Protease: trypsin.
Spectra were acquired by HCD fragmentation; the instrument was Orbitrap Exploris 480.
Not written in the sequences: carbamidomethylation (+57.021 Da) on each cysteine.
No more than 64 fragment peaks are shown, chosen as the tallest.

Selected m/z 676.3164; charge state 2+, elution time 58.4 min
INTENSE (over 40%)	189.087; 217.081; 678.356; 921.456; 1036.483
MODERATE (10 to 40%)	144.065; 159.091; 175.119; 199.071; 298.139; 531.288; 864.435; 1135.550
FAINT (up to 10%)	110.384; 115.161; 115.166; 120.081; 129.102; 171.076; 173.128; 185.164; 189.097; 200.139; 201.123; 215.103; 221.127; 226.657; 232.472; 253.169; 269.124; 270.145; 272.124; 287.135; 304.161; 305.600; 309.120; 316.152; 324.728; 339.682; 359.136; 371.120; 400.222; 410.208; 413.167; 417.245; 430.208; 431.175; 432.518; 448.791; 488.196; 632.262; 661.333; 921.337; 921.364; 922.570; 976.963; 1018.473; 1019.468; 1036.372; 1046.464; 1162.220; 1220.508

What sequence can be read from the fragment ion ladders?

The precursor at m/z 676.3164 with charge 2+ has a neutral mass of 1350.618 Da.

Stepping through the y ions from the C-terminus, beginning from water plus a proton (19.018):
y1 175.119: +156.101 = R
y2 304.161: +129.042 = E
y3 417.245: +113.084 = L/I
y4 531.288: +114.043 = N
y5 678.356: +147.068 = F
y6 864.435: +186.079 = W
y7 921.456: +57.021 = G
y8 1036.483: +115.027 = D
y9 1135.550: +99.067 = V
What remains between the final y ion and the whole peptide (MH+)? 216.08 = maybe D + T, or E + S; order not shown

Take a proton (1.007) as the start and read the b series from the N-terminus:
b2 217.081: +216.074 = maybe D + T, or E + S; order not shown
b3 316.152: +99.071 = V
b4 431.175: +115.023 = D
b5 488.196: +57.021 = G

Putting the steps together: {216.074}VDGWFNLER. This is not a full sequence. Mass does not tell L from I, so L stands for either.

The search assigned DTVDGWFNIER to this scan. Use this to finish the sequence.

- DT: calculated 216.075, observed 216.074
The peptide's calculated mass is 1350.620 Da.

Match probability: 99%
Peak identities:
F immonium	120.08
W immonium	159.09
TV-CO internal	173.13
y(1)	175.12
a(2)	189.09
b(2)-H2O	199.07
TV internal	201.12
VD internal	215.10
b(2)	217.08
VDG internal	272.12
y(2)-NH3	287.14
b(3)-H2O	298.14
y(2)	304.16
b(3)	316.15
y(5)(2+)	339.68
DGW internal	359.14
y(3)-NH3	400.22
b(4)-H2O	413.17
y(3)	417.25
b(4)	431.18
b(5)	488.20
y(4)	531.29
y(5)-NH3	661.33
y(5)	678.36
y(6)	864.44
y(7)	921.46
y(8)-H2O	1018.47
y(8)-H2O 13C	1019.47
y(8)	1036.48
y(9)	1135.55